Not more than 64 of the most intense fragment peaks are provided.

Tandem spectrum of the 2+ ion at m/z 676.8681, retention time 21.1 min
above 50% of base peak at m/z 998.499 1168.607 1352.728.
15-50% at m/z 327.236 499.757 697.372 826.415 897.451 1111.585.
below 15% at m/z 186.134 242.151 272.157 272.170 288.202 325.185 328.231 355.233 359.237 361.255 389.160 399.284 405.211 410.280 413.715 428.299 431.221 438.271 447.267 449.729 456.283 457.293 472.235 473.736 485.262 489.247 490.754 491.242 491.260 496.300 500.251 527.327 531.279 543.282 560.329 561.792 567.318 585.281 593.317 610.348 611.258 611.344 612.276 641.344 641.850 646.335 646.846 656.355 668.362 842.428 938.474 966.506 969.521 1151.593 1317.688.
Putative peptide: AIGITAESNHALR
Estimated confidence: 99%
Also possible: nothing close
Mods: none | Formula: C57H97N19O19 | Calculated mass: 1351.7208 Da | Share of listed intensity explained: 79% | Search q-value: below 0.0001 | Protein match: Phospho-2-dehydro-3-deoxyheptonate aldolase (dhs, Q57DB6) | Protein's organism: Brucella abortus | Measured neutral mass: 1351.722 Da | Stretches of unproven order: L12-R13
Matched peaks:
242.15 → b3
288.20 → y2
327.24 → a4
355.23 → b4
359.24 → y3
413.72 → y7^2+
438.27 → b5-18
456.28 → b5
489.25 → b10-17^2+
490.75 → y9-18^2+
491.24 → y9-17^2+
496.30 → y4
499.76 → y9^2+
527.33 → b6
593.32 → y5-17
610.35 → y5
641.34 → y12^2+
641.85 → y12^2+ iso1
656.36 → b7
668.36 → precursor-17^2+
697.37 → y6
826.42 → y7
897.45 → y8
998.50 → y9
1111.59 → y10
1151.59 → y11-17
1168.61 → y11
1352.73 → precursor

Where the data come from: The origin of the sample is Brucella abortus. Sample details: material: cell lysate; extract: Strep-tag affinity pull-down of MpcA (MagStrep XT beads). The digesting enzyme was trypsin. Instrument = timsTOF Pro.